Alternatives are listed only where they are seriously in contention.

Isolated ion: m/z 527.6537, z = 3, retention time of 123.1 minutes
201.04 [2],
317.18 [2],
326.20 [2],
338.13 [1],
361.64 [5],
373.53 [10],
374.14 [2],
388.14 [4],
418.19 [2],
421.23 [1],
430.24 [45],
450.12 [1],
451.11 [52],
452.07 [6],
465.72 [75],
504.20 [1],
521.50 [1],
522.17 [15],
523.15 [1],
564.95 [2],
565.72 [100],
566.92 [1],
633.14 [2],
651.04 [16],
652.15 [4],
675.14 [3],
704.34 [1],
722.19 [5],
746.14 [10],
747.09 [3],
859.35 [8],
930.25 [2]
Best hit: [TMTpro]-AVAEALAEAK[TMTpro], 0.99
Modified residues: a TMTpro tag on the N-terminus and a TMTpro tag on K10 | Molecular formula: C58[13C]14H123N13[15N]4O21 | Precursor mass error: -2.4 ppm | Backbone bonds with an ion: 6 of 9 | Neutral mass: 1579.939 Da
Marked peaks: y(1) = 451.11, y(2) = 522.17, y(3) = 651.04, y(4) = 722.19, y(4)^2 = 361.64, b(4) = 675.14, b(5) = 746.14, b(5)^2 = 373.53, b(6) = 859.35, b(6)^2 = 430.24, b(7)^2 = 465.72, b(9)^2 = 565.72, y(1) iso1 = 452.07, y(2) iso1 = 523.15, y(3) iso1 = 652.15, b(5) iso1 = 747.09

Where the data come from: The specimen is from Bacillus phage SPO1. The sample was digested using trypsin. Instrument: Orbitrap Eclipse; fragmentation: CID. The fragment scans are low resolution (about ±0.5 m/z).